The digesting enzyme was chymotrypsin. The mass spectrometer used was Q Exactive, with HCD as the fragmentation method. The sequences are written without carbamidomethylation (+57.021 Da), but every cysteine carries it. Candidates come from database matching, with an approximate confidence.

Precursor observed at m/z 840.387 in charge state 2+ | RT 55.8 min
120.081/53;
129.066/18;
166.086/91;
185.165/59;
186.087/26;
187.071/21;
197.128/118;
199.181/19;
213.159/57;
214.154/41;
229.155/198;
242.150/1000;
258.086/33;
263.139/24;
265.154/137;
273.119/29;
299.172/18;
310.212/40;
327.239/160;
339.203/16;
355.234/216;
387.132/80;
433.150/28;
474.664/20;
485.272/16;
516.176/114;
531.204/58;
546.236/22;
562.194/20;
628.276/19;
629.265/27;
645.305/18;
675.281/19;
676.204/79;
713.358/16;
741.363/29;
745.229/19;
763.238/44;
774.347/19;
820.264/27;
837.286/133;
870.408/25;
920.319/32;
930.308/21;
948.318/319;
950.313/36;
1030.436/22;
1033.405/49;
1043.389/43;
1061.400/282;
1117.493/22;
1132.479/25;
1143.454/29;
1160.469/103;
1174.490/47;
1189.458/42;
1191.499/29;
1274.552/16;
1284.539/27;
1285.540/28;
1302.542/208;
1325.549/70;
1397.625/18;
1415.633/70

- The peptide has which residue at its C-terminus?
  F (phenylalanine).

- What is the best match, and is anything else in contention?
  GALLPCEECSGQLVF [high, 90%]

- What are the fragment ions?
  - 242.150: b3
- 355.234: b4
- 1302.542: b12
- 327.239: a4
- 265.154: y2
- 516.176: PCEE internal
- 166.086: y1
- 387.132: PCE internal
- 676.204: PCEEC internal
- 1415.633: b13
- 1325.549: y11
- 185.165: LV-CO internal
- 213.159: LV internal
- 120.081: immonium F
- 1174.490: b11
- 763.238: PCEECS internal
- 214.154: a3
- 741.363: b7
- 273.119: SGQ internal
- 433.150: CSGQ internal
- 1285.540: b12-H2O isotope
- 1284.539: b12-H2O
- 186.087: GQ internal
- 870.408: b8
- 1030.436: b9
- 299.172: GQL internal
- 1397.625: b13-H2O
- 129.066: b2
- 1274.552: a12

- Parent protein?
  Poly [ADP-ribose] polymerase 1 (PARP1, P09874), residues 290 to 304.

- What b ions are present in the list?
  b2, b3, b4, b7, b8, b9, b11, b12 and b13.